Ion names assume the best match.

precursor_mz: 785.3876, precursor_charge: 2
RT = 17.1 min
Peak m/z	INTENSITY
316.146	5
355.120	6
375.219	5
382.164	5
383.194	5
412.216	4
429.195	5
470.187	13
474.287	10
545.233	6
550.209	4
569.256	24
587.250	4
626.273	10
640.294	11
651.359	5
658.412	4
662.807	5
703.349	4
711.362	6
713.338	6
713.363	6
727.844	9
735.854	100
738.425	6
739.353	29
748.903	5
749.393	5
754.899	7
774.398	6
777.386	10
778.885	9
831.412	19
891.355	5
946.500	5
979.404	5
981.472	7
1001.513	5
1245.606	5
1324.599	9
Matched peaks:
375.219	y3
474.287	y4
703.349	y6
774.398	y7
831.412	y8
1001.513	y10
735.854	y15^2+
383.194	b4
569.256	b6
626.273	b7
739.353	b8
981.472	b11
1324.599	b14
711.362	a8
470.187	int. PEGGE
Peptide: VPEGGEGIGANDVEVK
Certainty: 0.99
Modifications: none
Calculated monoisotopic mass: 1568.7682 Da
Precursor mass error: -4.8 ppm
Explained intensity: 63%
Bond coverage: 11 of 15
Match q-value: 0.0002
Protein match: Dystonin (DST, Q03001)
Position in protein: 257-272
Taxon: Homo sapiens
Precursor neutral mass: 1568.761 Da
Order not fixed by the main ion series: P2-G4, G5-E6, V15-K16

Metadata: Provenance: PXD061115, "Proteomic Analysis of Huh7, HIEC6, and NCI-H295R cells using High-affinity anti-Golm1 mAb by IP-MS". Biological source: Homo sapiens. Conditions of this sample: strain: HIEC-6; treatment: control IgG pull-down; extract: immunoprecipitation. Proteins were cut into peptides with trypsin. Acquisition instrument: Bruker Daltonics timsTOF series.